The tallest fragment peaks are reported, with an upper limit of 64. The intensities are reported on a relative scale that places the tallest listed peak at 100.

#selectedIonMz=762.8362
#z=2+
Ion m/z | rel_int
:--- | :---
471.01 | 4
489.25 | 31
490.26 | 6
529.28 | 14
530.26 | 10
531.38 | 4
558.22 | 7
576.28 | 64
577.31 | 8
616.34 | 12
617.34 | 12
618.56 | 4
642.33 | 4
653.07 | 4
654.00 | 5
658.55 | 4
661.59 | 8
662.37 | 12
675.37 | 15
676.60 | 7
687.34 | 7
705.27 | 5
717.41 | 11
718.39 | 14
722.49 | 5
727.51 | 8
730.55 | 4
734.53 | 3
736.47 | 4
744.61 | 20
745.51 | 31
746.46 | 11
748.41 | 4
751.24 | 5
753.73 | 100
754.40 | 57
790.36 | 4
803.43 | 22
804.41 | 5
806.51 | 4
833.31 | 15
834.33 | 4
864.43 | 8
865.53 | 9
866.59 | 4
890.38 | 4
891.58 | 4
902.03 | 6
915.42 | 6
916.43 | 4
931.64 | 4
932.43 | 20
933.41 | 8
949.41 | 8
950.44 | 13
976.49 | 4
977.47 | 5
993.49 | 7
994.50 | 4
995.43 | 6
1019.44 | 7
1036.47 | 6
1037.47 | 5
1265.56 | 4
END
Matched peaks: y4 (489.25) | y4 isotope (490.26) | y5 (576.28) | y5 isotope (577.31) | y6 (675.37) | b6-NH3 (705.27) | prec-H2O(2+) (753.73) | y8 (803.43) | y8 isotope (804.41) | b8-NH3 (833.31) | b8-NH3 isotope (834.33) | b9-NH3 or y9-H2O (932.43) | b9 (949.41) | y9 (950.44) | b10 (1036.47)
Rank 1: QMNNSFGAVSPC[+57.0215]GR
Reliability: 0.99
Formula: C61H97N21O21S2; Error: -2.0 ppm; Share of listed intensity explained: 45%; Cleavages seen: 5 of 13; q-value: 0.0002

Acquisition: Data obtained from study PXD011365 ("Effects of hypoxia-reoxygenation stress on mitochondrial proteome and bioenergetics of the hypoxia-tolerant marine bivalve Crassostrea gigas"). The sample under study is from Magallana gigas. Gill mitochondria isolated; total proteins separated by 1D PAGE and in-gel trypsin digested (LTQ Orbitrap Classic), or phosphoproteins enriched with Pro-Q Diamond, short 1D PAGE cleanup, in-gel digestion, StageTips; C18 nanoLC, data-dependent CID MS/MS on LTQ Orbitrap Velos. Experimental condition: material: gill mitochondria; extract: phosphoprotein-enriched mitochondrial proteins. Protein digestion was performed with trypsin. Expect fragment mass errors of up to 0.5 m/z.